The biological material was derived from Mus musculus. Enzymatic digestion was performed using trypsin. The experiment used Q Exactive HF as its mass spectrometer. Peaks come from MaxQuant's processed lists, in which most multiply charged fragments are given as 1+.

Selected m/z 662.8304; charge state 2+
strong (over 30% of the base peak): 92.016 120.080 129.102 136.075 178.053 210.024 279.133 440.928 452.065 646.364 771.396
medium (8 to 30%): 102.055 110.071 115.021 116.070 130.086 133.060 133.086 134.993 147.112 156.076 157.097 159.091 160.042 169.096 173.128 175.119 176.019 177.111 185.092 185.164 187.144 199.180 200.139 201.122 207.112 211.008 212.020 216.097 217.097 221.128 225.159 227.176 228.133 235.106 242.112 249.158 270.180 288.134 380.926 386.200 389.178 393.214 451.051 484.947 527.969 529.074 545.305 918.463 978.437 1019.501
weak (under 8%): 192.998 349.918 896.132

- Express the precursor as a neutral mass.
  1323.646 Da = 2 × (m/z − 1.00728).

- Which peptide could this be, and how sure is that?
  - FSATFPEEIQR | 99%

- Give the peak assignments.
  Imm-E: 102.055
Imm-F: 120.080
y1: 175.119
a2: 207.112
b2-H2O: 217.097
b2: 235.106
b3-H2O: 288.134
y6²⁺: 386.200
b4-H2O: 389.178
y4: 545.305
y6: 771.396
y7: 918.463
y8: 1019.501

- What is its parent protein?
  ATP-dependent RNA helicase DDX4 (Ddx4, Q61496), residues 453 to 463.

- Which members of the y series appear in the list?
  y1, y4, y6, y7 and y8.

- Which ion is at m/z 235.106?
  m/z 235.106 is assigned as b2, that is, the first 2 residues (FS), charge 1+.

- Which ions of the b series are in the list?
  b2.